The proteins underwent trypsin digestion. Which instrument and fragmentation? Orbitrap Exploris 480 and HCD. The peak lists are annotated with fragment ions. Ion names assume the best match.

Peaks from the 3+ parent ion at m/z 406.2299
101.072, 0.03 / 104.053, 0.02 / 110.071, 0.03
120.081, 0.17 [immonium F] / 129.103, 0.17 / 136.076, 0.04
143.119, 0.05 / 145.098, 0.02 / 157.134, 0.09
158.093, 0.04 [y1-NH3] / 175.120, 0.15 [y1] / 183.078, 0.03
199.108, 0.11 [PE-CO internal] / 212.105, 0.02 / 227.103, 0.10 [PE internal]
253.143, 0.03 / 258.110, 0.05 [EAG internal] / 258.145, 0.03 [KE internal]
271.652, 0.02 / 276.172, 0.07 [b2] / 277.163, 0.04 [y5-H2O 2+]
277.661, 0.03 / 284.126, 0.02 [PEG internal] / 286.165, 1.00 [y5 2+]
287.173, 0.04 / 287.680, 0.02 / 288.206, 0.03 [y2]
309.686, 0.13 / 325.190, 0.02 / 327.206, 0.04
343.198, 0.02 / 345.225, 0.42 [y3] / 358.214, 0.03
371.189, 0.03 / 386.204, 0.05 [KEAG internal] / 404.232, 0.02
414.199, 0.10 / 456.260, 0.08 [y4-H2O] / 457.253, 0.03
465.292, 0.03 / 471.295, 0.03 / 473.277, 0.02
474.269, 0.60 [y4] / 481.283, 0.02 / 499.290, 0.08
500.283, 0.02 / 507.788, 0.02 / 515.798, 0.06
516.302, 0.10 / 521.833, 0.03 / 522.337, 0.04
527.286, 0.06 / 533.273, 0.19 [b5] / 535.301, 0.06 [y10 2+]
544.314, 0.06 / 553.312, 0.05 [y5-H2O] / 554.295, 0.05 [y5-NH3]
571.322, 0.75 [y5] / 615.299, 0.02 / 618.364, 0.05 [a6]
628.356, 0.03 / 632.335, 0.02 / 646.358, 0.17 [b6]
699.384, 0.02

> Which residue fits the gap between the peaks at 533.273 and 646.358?
For a gap of 113.085, the match is leucine or isoleucine (L/I), with residue mass 113.084.

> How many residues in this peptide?
It contains 11 residues.

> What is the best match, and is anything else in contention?
FKEAGLPEGLR 99%

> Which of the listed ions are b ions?
b2, b5 and b6.

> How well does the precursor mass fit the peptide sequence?
m/z (calc) = 406.2277; error = +5.5 ppm.

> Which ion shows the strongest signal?
Ion: y5 2+. m/z: 286.165. Corresponds to the last 5 residues (PEGLR), charge 2+.